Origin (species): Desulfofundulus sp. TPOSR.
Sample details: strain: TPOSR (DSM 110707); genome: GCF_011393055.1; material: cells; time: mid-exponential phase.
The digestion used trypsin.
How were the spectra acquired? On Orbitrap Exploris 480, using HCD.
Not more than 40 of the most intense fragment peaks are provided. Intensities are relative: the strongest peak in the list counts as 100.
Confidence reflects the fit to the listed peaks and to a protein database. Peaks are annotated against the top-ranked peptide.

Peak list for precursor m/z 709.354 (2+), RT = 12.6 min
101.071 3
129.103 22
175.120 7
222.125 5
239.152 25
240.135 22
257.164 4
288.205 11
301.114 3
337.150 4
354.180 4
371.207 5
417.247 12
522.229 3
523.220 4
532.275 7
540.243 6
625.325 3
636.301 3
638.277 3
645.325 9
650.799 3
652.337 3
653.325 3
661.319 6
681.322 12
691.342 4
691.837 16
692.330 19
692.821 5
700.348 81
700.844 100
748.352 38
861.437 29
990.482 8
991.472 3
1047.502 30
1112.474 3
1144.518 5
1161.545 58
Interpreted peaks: 700.844 = prec-NH3 2+ | 700.348 = prec-H2O 2+ | 1161.545 = y_10 | 748.352 = y_6 | 1047.502 = y_9 | 861.437 = y_7 | 239.152 = b_2-H2O | 240.135 = b_2-NH3 | 417.247 = y_3 | 288.205 = y_2 | 645.325 = y_11 2+ | 990.482 = y_8 | 175.120 = y_1 | 532.275 = y_4 | 661.319 = y_5 | 540.243 = b_5-NH3 | 1144.518 = y_10-NH3 | 371.207 = b_3 | 354.180 = b_3-NH3 | 257.164 = b_2 | 653.325 = b_6-NH3 | 301.114 = internal NGE | 101.071 = a_1
Candidate: QKNGEISEDELR, very strong
Modified residues: none; Formula: C57H96N18O24; Matched intensity: 81%; Precursor neutral mass: 1416.693 Da; Specificity: one end was not made by the enzyme